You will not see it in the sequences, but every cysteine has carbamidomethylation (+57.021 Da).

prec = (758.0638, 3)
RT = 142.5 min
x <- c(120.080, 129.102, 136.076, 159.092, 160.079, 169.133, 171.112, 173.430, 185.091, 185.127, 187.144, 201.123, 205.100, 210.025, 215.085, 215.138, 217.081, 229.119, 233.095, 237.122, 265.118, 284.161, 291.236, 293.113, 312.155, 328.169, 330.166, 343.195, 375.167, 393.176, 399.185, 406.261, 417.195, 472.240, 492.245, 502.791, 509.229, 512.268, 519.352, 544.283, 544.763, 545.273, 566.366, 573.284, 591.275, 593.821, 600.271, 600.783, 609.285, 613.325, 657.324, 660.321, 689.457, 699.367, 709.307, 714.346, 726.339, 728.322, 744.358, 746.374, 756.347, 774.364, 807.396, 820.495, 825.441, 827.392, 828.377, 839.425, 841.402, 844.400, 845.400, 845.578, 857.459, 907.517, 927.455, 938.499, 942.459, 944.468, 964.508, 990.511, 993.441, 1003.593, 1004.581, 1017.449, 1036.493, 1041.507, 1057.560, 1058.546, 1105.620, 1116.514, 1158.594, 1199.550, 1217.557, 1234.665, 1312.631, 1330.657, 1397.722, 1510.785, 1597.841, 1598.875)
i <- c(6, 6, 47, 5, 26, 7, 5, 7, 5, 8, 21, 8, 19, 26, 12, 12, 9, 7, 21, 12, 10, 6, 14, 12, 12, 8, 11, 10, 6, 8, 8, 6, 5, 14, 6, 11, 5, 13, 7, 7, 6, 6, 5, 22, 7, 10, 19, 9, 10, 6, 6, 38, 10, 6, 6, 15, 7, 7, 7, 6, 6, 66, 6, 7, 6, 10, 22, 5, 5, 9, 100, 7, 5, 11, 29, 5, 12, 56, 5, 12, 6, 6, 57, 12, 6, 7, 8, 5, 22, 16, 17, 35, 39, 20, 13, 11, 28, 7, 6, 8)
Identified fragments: 136.076 immonium Y | 205.100 a2 | 215.085 b2-18 | 233.095 b2 | 291.236 y2 | 312.155 int TLD-18 | 328.169 b3-18 | 330.166 int TLD | 406.261 y3 | 417.195 int DTLS | 502.791 y9^2 | 519.352 y4 | 657.324 b6-18 | 689.457 y6 | 699.367 y12^2 | 744.358 b7-18 | 820.495 y7 | 907.517 y8 | 1004.581 y9 | 1105.620 y10 | 1234.665 y11 | 1397.722 y12 | 1597.841 y14
Best candidate: MTLDTLSIYETPSMGLLDK(+8)K(+8) (very high)
Modified residues: a heavy SILAC label on K19 and a heavy SILAC label on K20; Calculated monoisotopic mass: 2271.1713 Da; Bond coverage: 12 of 19; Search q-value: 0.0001; Protein's organism: Homo sapiens; Observed mass: 2271.170 Da; Order not fixed by the main ion series: M1-T2, L3-L6, S7-I8, G15-L16

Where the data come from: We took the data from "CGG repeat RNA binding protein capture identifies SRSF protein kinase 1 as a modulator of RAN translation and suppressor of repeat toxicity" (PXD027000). The sample was obtained from Homo sapiens. Recorded for this sample: strain: HEK293T; material: cells; extract: FLAG pull-down of PP7-tagged RNA. Protease for the digest: trypsin. Acquired on Orbitrap Fusion with HCD.